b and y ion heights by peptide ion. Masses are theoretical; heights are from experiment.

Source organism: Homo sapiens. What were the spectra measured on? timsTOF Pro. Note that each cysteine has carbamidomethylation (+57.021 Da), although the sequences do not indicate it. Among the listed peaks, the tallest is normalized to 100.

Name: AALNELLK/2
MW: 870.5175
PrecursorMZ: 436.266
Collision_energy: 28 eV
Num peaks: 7
260.197 100 y2
373.281 69 y3
499.251 38 b5
502.324 37 y4
616.366 10 y5
729.451 47 y6
800.488 39 y7

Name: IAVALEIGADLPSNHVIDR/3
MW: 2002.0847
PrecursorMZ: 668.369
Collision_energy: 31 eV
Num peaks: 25
355.234 49 b4
403.230 25 y3
469.246 39 y8^2
502.298 25 y4
525.788 30 y9^2
583.302 30 y10^2
597.361 34 b6
618.820 32 y11^2
639.357 16 y5
647.331 100 y12^2
703.873 26 y13^2
751.404 22 b15^2
753.400 23 y6
768.394 42 y14^2
824.936 33 y15^2
840.432 27 y7
860.455 32 y16^2
909.989 21 y17^2
937.485 26 y8
945.508 30 y18^2
953.530 15 b10
1050.569 21 y9
1165.596 8 y10
1236.633 3 y11
1293.655 15 y12

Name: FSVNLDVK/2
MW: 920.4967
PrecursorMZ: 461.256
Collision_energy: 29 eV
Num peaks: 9
246.181 20 y2
361.208 18 y3
448.219 8 b4
474.292 37 y4
561.303 8 b5
588.335 28 y5
676.330 4 b6
687.404 37 y6
774.436 100 y7

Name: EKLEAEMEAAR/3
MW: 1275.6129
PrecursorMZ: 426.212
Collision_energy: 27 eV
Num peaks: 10
258.145 72 b2
286.158 6 b5^2
317.193 99 y3
371.229 45 b3
446.236 54 y4
500.271 54 b4
571.309 100 b5
577.276 64 y5
700.351 99 b6
777.356 43 y7

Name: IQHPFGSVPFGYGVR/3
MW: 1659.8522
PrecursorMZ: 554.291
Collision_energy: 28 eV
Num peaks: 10
398.211 85 y7^2
476.262 54 b4
551.294 64 y5
623.330 35 b5
680.352 29 b6
698.362 59 y6
767.383 43 b7
795.415 100 y7
866.452 51 b8
1167.595 34 b11

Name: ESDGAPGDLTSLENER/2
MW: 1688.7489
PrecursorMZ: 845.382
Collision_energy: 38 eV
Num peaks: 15
389.130 92 b4
460.167 64 b5
547.247 100 y4
557.220 44 b6
614.242 39 b7
660.331 31 y5
747.363 84 y6
842.353 28 b9
848.411 52 y7
943.400 36 b10
961.495 56 y8
1076.522 32 y9
1133.543 14 y10
1230.596 69 y11
1358.655 82 y13

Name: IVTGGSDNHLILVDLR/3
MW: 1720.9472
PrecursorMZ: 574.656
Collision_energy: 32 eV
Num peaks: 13
371.229 33 b4
428.250 49 b5
441.209 42 b9^2
515.282 68 b6
554.293 4 b11^2
604.343 100 y10^2
647.859 56 y11^2
676.370 36 y12^2
704.881 36 y13^2
755.405 29 y14^2
804.939 39 y15^2
1207.679 32 y10
1294.711 44 y11

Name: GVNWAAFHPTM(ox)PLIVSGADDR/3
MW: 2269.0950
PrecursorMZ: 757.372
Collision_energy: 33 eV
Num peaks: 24
457.219 50 b4
476.210 67 y4
521.780 50 y10^2
528.257 48 b5
533.231 19 y5
541.264 50 b10^2
599.294 29 b6
620.263 65 y6
663.308 31 b12^2
694.348 56 y13^2
719.332 100 y7
719.850 52 b13^2
746.362 50 b7
776.392 50 b14^2
832.416 75 y8
836.412 30 y15^2
871.930 65 y16^2
883.421 65 b8
907.449 98 y17^2
1000.488 34 y18^2
1042.553 41 y10
1057.510 60 y19^2
1081.521 29 b10
1228.557 25 b11